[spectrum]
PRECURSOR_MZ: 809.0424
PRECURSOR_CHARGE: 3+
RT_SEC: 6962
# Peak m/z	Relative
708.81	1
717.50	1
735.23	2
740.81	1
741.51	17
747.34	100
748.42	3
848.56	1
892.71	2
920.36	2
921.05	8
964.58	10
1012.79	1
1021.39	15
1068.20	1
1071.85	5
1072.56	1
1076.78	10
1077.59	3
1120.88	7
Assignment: ADPTNSGSFDYYDFVQRIMAK, 0.90
PTMs: none | Share of listed intensity explained: 64% | Backbone bonds with an ion: 4 of 20 | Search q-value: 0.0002 | Protein match: Myosin 1 light chain cam2 (cam2, O14008) | Residues: 123-143 | Observed mass: 2424.105 Da | Order taken from the database: A1-D2, N5-S6, G7-K21
Peak assignments: 920.36 y15^2+, 1021.39 y17^2+, 1071.85 y18^2+, 747.34 y19^3+

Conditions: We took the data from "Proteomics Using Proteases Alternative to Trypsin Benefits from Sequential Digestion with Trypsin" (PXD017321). Organism(s): Schizosaccharomyces pombe OY26. Conditions of this sample: strain: oy26; material: whole cell lysate; extract: in-gel digest with GluC. Digestion of the proteins employed Glu-C. Precursors were fragmented using CID; instrument: LTQ Orbitrap Elite. MS2 resolution: low (0.5 m/z tolerance).